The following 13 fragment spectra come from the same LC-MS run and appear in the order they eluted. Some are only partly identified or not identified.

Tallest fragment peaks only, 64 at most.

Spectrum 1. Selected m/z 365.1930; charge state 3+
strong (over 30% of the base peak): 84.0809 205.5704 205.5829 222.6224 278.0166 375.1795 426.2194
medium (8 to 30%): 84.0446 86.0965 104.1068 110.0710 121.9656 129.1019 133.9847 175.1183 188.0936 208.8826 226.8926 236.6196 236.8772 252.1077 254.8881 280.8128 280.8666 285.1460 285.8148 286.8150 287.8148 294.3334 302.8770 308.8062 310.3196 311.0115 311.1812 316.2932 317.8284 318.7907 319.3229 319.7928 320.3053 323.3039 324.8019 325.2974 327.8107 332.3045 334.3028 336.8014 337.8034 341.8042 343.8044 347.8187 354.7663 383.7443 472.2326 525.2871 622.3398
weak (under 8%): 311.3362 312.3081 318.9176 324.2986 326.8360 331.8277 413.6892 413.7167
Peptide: R(+14.02)M(+15.99)GPPVGGHR, strong
Interpreted peaks:
* 175.1183 = y1
* 426.2194 = y4
* 525.2871 = y5
* 622.3398 = y6
* 375.1795 = b3
* 188.0936 = b3(2+)
* 472.2326 = b4
* 236.6196 = b4(2+)
* 285.1460 = b5(2+)
* 311.1812 = b3-CH4SO
* 252.1077 = int(GGH)
* 110.0710 = H immonium

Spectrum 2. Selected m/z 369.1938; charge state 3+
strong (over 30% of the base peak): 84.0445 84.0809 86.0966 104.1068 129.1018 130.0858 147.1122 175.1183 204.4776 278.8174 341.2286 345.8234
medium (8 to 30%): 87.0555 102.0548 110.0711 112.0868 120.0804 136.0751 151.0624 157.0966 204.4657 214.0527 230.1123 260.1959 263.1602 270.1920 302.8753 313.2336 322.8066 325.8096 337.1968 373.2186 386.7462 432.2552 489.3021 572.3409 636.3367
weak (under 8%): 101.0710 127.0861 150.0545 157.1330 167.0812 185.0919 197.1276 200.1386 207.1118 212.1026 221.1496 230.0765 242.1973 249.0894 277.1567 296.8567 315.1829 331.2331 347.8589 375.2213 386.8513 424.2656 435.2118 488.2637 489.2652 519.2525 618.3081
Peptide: RLAM(+15.99)ENN(+0.98)IK, moderate; RLAM(+15.99)EN(+0.98)NIK, very weak
These differ only in where the modification sits.
Interpreted peaks under the best match:
* 147.1122 = y1
* 260.1959 = y2
* 375.2213 = y3
* 489.2652 = y4
* 618.3081 = y5
* 270.1920 = b2
* 341.2286 = b3
* 488.2637 = b4
* 129.1018 = y1-H2O
* 130.0858 = y1-NH3
* 127.0861 = b2-NH3(2+)
* 424.2656 = b4-CH4SO
* 242.1973 = a2
* 313.2336 = a3
* 347.8589 = precursor-CH4SO(3+)
* 84.0445 = E-H2O immonium
* 84.0809 = K-NH3 immonium
* 86.0966 = L/I immonium
* 87.0555 = N immonium
* 102.0548 = E immonium
* 112.0868 = R-NH3 immonium

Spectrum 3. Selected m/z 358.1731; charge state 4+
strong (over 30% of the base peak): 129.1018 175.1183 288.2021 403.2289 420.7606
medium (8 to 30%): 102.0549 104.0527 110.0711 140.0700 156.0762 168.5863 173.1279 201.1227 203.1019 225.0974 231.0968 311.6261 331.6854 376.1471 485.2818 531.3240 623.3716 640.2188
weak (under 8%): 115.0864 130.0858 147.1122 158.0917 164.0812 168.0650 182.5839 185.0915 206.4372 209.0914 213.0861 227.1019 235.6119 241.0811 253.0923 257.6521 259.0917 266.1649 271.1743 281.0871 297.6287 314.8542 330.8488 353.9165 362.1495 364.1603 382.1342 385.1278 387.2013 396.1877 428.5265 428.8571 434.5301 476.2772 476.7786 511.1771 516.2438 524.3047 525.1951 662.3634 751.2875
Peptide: KN(+0.98)HEEEMKDLR, strong
Interpreted peaks:
* 175.1183 = y1
* 288.2021 = y2
* 403.2289 = y3
* 531.3240 = y4
* 266.1649 = y4(2+)
* 662.3634 = y5
* 331.6854 = y5(2+)
* 396.1877 = y9(3+)
* 434.5301 = y10(3+)
* 158.0917 = y1-NH3
* 271.1743 = y2-NH3
* 257.6521 = y4-NH3(2+)
* 387.2013 = y6-H2O(2+)
* 516.2438 = y8-H2O(2+)
* 227.1019 = b2-NH3
* 364.1603 = b3-NH3
* 182.5839 = b3-NH3(2+)
* 311.6261 = b5-NH3(2+)
* 751.2875 = b6-NH3
* 376.1471 = b6-NH3(2+)
* 353.9165 = precursor-NH3(4+)
* 225.0974 = int(N(+0.98)H-CO)
* 231.0968 = int(EE-CO)
* 241.0811 = int(EE-H2O)
* 253.0923 = int(N(+0.98)H)
* 259.0917 = int(EE)
* 382.1342 = int(N(+0.98)HE)
* 511.1771 = int(N(+0.98)HEE)
* 525.1951 = int(HEEE)
* 102.0549 = E immonium
* 104.0527 = M immonium
* 110.0711 = H immonium

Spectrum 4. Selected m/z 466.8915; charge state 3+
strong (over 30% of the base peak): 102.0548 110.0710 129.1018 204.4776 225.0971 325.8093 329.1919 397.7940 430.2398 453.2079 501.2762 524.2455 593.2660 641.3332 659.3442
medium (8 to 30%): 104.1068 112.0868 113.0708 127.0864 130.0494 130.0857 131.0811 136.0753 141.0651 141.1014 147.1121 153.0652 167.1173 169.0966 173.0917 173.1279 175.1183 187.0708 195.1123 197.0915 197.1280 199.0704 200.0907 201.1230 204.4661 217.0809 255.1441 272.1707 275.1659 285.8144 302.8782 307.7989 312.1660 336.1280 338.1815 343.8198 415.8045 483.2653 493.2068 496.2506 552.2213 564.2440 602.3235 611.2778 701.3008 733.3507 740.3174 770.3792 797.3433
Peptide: HSLDASQ(+0.98)GTATGPR, very strong
Interpreted peaks:
* 175.1183 = y1
* 272.1707 = y2
* 329.1919 = y3
* 430.2398 = y4
* 501.2762 = y5
* 602.3235 = y6
* 659.3442 = y7
* 225.0971 = b2
* 338.1815 = b3
* 453.2079 = b4
* 524.2455 = b5
* 611.2778 = b6
* 740.3174 = b7
* 797.3433 = b8
* 564.2440 = b12(2+)
* 255.1441 = y2-NH3
* 312.1660 = y3-NH3
* 483.2653 = y5-H2O
* 641.3332 = y7-H2O
* 770.3792 = y8-H2O
* 593.2660 = b6-H2O
* 496.2506 = a5
* 173.0917 = int(TA)
* 173.1279 = int(SL-CO)
* 187.0708 = int(DA)
* 199.0704 = int(SQ(+0.98)-H2O)
* 201.1230 = int(SL)
* 217.0809 = int(SQ(+0.98))
* 110.0710 = H immonium
* 112.0868 = R-NH3 immonium

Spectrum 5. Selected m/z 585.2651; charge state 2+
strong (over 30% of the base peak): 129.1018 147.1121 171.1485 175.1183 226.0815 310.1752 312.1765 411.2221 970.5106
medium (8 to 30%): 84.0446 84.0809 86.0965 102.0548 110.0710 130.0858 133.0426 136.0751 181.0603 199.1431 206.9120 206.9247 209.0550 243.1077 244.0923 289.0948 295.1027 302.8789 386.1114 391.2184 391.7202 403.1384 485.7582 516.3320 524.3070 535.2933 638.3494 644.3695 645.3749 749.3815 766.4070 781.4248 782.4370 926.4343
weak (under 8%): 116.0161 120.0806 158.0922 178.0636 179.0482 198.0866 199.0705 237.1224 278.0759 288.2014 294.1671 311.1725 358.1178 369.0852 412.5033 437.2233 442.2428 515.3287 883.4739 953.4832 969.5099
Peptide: ENC(+57.02)QNITYK, very strong
Interpreted peaks:
* 147.1121 = y1
* 310.1752 = y2
* 411.2221 = y3
* 524.3070 = y4
* 638.3494 = y5
* 766.4070 = y6
* 926.4343 = y7
* 244.0923 = b2
* 129.1018 = y1-H2O
* 130.0858 = y1-NH3
* 749.3815 = y6-NH3
* 226.0815 = b2-H2O
* 386.1114 = b3-H2O
* 102.0548 = a1
* 403.1384 = int(NC(+57.02)Q)
* 84.0446 = E-H2O immonium
* 84.0809 = K-NH3 immonium
* 86.0965 = L/I immonium
* 133.0426 = C(cam) immonium
* 136.0751 = Y immonium

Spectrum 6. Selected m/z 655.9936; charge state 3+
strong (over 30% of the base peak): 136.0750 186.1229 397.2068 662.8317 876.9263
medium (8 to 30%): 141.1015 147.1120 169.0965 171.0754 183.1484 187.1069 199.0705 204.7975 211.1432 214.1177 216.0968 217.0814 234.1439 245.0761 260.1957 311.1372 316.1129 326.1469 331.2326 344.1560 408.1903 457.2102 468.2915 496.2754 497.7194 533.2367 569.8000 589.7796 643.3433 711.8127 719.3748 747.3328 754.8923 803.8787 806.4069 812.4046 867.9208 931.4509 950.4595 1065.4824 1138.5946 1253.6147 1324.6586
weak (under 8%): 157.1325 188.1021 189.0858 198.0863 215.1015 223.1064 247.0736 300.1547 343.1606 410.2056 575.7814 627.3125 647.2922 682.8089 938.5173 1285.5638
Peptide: NVQ(+0.98)DAIADAEQRGEHALK, strong
Interpreted peaks:
* 147.1120 = y1
* 260.1957 = y2
* 331.2326 = y3
* 468.2915 = y4
* 938.5173 = y8
* 1138.5946 = y10
* 569.8000 = y10(2+)
* 1253.6147 = y11
* 627.3125 = y11(2+)
* 1324.6586 = y12
* 662.8317 = y12(2+)
* 719.3748 = y13(2+)
* 754.8923 = y14(2+)
* 812.4046 = y15(2+)
* 876.9263 = y16(2+)
* 214.1177 = b2
* 343.1606 = b3
* 867.9208 = y16-H2O(2+)
* 186.1229 = a2
* 217.0814 = int(Q(+0.98)D-CO)
* 245.0761 = int(Q(+0.98)D)
* 300.1547 = int(DAI)
* 316.1129 = int(Q(+0.98)DA)

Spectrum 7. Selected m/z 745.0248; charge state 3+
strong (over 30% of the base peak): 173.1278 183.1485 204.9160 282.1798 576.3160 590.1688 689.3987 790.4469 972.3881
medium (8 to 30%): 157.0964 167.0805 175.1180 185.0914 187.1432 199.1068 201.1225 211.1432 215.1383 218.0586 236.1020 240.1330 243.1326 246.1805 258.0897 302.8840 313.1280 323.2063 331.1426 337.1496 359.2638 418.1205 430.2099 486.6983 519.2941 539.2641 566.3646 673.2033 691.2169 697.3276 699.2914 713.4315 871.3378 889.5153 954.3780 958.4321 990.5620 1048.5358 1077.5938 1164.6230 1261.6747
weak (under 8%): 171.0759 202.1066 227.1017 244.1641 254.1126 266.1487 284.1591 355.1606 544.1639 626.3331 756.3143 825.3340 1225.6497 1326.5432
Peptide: PLAPC(+57.02)C(+57.02)GDTPSSTVTLGC(+57.02)LVK, very strong
Interpreted peaks:
* 246.1805 = y2
* 359.2638 = y3
* 519.2941 = y4
* 576.3160 = y5
* 689.3987 = y6
* 790.4469 = y7
* 889.5153 = y8
* 990.5620 = y9
* 1077.5938 = y10
* 1164.6230 = y11
* 1261.6747 = y12
* 211.1432 = b2
* 282.1798 = b3
* 539.2641 = b5
* 699.2914 = b6
* 756.3143 = b7
* 871.3378 = b8
* 972.3881 = b9
* 954.3780 = b9-H2O
* 1326.5432 = b13-H2O
* 183.1485 = a2
* 157.0964 = int(PS-CO)
* 167.0805 = int(PS-H2O)
* 173.1278 = int(TV-CO)
* 185.0914 = int(PS)
* 187.1432 = int(TL-CO)
* 199.1068 = int(TP)
* 201.1225 = int(TV)
* 215.1383 = int(TL)
* 218.0586 = int(C(+57.02)G)
* 258.0897 = int(PC(+57.02))
* 331.1426 = int(LGC(+57.02))
* 418.1205 = int(PC(+57.02)C(+57.02))
* 430.2099 = int(GC(+57.02)LV)
* 590.1688 = int(PC(+57.02)C(+57.02)GD)
* 691.2169 = int(PC(+57.02)C(+57.02)GDT)

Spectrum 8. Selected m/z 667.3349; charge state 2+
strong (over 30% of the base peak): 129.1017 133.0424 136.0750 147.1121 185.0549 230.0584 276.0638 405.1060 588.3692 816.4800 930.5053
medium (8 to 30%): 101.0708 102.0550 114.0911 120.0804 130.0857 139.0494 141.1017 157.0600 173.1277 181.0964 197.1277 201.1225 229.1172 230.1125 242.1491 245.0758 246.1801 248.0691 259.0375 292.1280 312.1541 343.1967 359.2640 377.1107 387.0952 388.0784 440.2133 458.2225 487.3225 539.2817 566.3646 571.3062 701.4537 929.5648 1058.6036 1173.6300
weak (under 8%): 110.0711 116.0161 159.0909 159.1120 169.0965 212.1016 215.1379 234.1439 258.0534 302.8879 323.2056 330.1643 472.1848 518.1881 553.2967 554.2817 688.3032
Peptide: C(+57.02)DEIDLTQLVK, very strong
Interpreted peaks:
* 147.1121 = y1
* 246.1801 = y2
* 359.2640 = y3
* 487.3225 = y4
* 588.3692 = y5
* 701.4537 = y6
* 816.4800 = y7
* 929.5648 = y8
* 1058.6036 = y9
* 1173.6300 = y10
* 276.0638 = b2
* 405.1060 = b3
* 518.1881 = b4
* 129.1017 = y1-H2O
* 130.0857 = y1-NH3
* 258.0534 = b2-H2O
* 387.0952 = b3-H2O
* 133.0424 = a1
* 248.0691 = a2
* 377.1107 = a3
* 197.1277 = int(LT-H2O)
* 201.1225 = int(ID-CO)
* 212.1016 = int(TQ-H2O)
* 215.1379 = int(LT)
* 229.1172 = int(ID)
* 230.1125 = int(TQ)
* 242.1491 = int(QL)
* 245.0758 = int(DE)
* 312.1541 = int(DLT-H2O)
* 330.1643 = int(DLT)
* 343.1967 = int(LTQ)
* 458.2225 = int(DLTQ)
* 101.0708 = Q immonium
* 102.0550 = E immonium

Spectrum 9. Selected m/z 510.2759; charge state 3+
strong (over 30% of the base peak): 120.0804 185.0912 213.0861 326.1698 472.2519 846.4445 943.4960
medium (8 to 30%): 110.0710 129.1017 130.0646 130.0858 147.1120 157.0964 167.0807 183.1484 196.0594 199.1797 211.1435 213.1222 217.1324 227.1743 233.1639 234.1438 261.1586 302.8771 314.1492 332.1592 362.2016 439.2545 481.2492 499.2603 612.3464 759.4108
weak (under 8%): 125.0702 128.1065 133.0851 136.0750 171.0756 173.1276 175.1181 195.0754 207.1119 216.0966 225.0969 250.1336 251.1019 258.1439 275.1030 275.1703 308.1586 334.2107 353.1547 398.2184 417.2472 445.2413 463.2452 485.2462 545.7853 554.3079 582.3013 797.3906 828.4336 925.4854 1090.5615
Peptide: (+26.02)-DAILFPSFIHSQK, weak; (+26.02)-DALLFPSFIHSQK, weak
Mass alone cannot separate the I and L versions.
Interpreted peaks under the best match:
* 147.1120 = y1
* 275.1703 = y2
* 362.2016 = y3
* 499.2603 = y4
* 250.1336 = y4(2+)
* 612.3464 = y5
* 759.4108 = y6
* 846.4445 = y7
* 943.4960 = y8
* 472.2519 = y8(2+)
* 1090.5615 = y9
* 545.7853 = y9(2+)
* 213.0861 = b2
* 326.1698 = b3
* 439.2545 = b4
* 129.1017 = y1-H2O
* 130.0858 = y1-NH3
* 258.1439 = y2-NH3
* 481.2492 = y4-H2O
* 828.4336 = y7-H2O
* 925.4854 = y8-H2O
* 463.2452 = y8-H2O(2+)
* 195.0754 = b2-H2O
* 308.1586 = b3-H2O
* 185.0912 = a2
* 199.1797 = int(IL-CO)
* 216.0966 = int(SQ)
* 225.0969 = int(HS)
* 227.1743 = int(IL)
* 233.1639 = int(LF-CO)
* 261.1586 = int(LF)
* 314.1492 = int(FPS-H2O)
* 332.1592 = int(FPS)
* 353.1547 = int(HSQ)
* 398.2184 = int(FIH)
* 445.2413 = int(LFPS)
* 485.2462 = int(SFIH)
* 582.3013 = int(PSFIH)
* 110.0710 = H immonium
* 120.0804 = F immonium

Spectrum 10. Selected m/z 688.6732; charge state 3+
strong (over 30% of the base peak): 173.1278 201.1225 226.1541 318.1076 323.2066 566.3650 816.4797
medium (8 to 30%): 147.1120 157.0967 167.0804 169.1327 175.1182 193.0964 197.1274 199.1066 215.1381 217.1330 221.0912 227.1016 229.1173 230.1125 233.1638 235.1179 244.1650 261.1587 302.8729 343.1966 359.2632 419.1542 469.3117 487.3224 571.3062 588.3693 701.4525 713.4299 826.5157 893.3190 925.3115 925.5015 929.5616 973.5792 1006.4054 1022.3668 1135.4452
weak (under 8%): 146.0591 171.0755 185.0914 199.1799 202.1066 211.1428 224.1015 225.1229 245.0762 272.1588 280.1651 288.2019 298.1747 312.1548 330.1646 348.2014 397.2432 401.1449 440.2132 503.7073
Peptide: IP(+15.99)HFGYC(+57.02)DEIDLTQLVK, very weak; IPH(+15.99)FGYC(+57.02)DEIDLTQLVK, very weak
These differ only in where the modification sits.
Interpreted peaks under the best match:
* 147.1120 = y1
* 359.2632 = y3
* 487.3224 = y4
* 244.1650 = y4(2+)
* 588.3693 = y5
* 701.4525 = y6
* 816.4797 = y7
* 929.5616 = y8
* 1006.4054 = b8
* 503.7073 = b8(2+)
* 1135.4452 = b9
* 469.3117 = y4-H2O
* 312.1548 = int(DLT-H2O)
* 330.1646 = int(DLT)
* 343.1966 = int(LTQ)

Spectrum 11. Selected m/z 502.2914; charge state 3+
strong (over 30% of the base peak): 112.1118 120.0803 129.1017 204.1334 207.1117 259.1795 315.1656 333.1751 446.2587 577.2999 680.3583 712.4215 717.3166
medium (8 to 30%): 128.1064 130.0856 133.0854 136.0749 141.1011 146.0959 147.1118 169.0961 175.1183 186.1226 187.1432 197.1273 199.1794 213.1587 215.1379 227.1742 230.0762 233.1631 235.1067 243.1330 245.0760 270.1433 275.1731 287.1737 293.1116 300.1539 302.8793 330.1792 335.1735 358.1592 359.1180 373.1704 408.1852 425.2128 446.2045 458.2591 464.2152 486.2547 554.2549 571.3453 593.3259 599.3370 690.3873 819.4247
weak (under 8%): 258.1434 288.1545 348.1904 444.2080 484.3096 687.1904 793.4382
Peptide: ILKEDILSFLE(+57.02)K, moderate
Interpreted peaks:
* 147.1118 = y1
* 333.1751 = y2
* 446.2587 = y3
* 593.3259 = y4
* 680.3583 = y5
* 793.4382 = y6
* 227.1742 = b2
* 484.3096 = b4
* 599.3370 = b5
* 712.4215 = b6
* 129.1017 = y1-H2O
* 130.0856 = y1-NH3
* 315.1656 = y2-H2O
* 199.1794 = a2
* 571.3453 = a5
* 330.1792 = int(LSF-H2O)
* 348.1904 = int(LSF)
* 358.1592 = int(EDI)
* 373.1704 = int(KED)
* 486.2547 = int(LKED)
* 120.0803 = F immonium

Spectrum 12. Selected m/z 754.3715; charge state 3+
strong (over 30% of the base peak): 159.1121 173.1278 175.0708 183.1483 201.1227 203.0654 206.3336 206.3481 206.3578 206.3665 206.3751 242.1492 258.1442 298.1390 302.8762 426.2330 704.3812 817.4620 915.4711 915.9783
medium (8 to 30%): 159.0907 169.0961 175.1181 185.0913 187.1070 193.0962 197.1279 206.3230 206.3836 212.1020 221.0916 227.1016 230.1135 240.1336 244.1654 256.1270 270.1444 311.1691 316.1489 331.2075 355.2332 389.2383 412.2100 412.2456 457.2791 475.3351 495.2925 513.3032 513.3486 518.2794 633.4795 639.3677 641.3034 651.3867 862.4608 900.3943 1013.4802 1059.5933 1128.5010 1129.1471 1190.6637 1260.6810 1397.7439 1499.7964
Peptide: DSLDPSFTHAMQLLSVEIEK picked at isotope +1, weak; DSLDPSFTHAMQ(+0.98)LLSVEIEK, very weak
The extra dalton could be deamidation or an isotope peak.
Interpreted peaks under the best match:
* 389.2383 = y3
* 518.2794 = y4
* 704.3812 = y6
* 817.4620 = y7
* 1260.6810 = y11
* 1397.7439 = y12
* 915.4711 = y16(2+)
* 203.0654 = b2
* 316.1489 = b3
* 258.1442 = y2-H2O
* 298.1390 = b3-H2O
* 175.0708 = a2
* 355.2332 = int(QLL)
* 641.3034 = int(PSFTHA)
* 915.9783 = y16(2+) M+1

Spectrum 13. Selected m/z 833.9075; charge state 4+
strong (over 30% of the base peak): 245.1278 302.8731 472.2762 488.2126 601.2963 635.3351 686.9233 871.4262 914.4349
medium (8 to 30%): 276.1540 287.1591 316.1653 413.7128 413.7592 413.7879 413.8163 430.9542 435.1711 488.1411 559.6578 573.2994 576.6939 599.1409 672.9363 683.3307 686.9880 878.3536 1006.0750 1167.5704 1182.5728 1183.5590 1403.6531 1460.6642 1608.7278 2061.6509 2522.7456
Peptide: (+26.02)-AFAGDIANQLATDAVQIFGGYGFNTEYPVEK, weak
Interpreted peaks:
* 276.1540 = y2
* 472.2762 = y4
* 635.3351 = y5
* 1183.5590 = y10
* 1403.6531 = y12
* 1460.6642 = y13
* 245.1278 = b2
* 316.1653 = b3
* 488.2126 = b5
* 601.2963 = b6
* 914.4349 = b9
* 1182.5728 = b12-NH3
* 573.2994 = a6

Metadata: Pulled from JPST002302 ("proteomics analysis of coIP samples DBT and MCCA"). Species of origin: Mus musculus. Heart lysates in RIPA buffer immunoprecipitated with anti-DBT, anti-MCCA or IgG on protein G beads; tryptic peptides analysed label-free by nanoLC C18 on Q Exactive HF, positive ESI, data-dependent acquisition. Sample details: treatment: anti-DBT antibody pull-down. Peptides were produced with trypsin as the protease. Fragmented by HCD.